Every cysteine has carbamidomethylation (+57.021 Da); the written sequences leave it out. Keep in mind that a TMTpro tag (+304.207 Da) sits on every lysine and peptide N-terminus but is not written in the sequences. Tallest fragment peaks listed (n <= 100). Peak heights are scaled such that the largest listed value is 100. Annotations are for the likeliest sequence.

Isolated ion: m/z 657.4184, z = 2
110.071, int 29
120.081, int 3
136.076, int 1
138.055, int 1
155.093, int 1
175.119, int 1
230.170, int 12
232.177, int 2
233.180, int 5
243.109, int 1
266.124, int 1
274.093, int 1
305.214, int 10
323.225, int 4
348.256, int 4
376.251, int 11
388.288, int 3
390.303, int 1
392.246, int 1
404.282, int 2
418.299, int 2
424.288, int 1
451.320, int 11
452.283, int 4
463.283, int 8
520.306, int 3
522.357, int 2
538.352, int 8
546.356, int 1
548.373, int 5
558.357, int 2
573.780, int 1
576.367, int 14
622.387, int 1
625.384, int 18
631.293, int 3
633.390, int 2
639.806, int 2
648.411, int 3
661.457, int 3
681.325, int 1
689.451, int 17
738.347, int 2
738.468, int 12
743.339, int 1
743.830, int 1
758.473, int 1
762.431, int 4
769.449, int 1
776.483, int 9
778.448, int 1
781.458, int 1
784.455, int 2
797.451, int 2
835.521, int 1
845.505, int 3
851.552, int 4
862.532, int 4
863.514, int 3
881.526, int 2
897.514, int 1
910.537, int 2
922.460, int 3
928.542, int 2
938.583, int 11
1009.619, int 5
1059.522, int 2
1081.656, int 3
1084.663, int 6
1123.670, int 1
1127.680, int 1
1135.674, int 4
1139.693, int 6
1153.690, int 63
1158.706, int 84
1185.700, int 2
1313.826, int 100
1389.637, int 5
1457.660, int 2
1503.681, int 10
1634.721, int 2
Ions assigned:
  1313.83 prec
  625.38 y3
  689.45 b4
  576.37 b3
  738.47 y4
  376.25 b1
  451.32 y1
  938.58 y6
  305.21 tag ion
  776.48 b5
  463.28 b2
  538.35 y2
  548.37 a3
  851.55 y5
  348.26 a1
  863.51 b6
  661.46 a4
  648.41 prec-H2O++
  845.51 b6-H2O
  558.36 b3-H2O
  758.47 b5-H2O
  835.52 a6
Top hit: ASLLSSK (prob. 0.99)
Modified residues: only the fixed ones
Elemental formula: C46[13C]14H106N10[15N]4O17
Backbone bonds with an ion: 6 of 6
Precursor neutral mass: 1312.822 Da
Residues the ladder does not order: none

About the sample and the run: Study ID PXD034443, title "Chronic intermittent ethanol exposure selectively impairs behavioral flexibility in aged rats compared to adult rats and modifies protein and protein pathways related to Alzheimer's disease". Species sampled: Rattus norvegicus. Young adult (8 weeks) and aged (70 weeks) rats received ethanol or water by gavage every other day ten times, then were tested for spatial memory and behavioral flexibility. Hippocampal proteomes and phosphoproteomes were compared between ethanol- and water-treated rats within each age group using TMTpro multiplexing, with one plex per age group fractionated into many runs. The sample: material: hippocampus; time: young adult (8 weeks old at start); tmt mix: ethanol gavage and water gavage rats; fraction: 17. The peptides come from proteins digested with trypsin. Recorded on Q Exactive HF.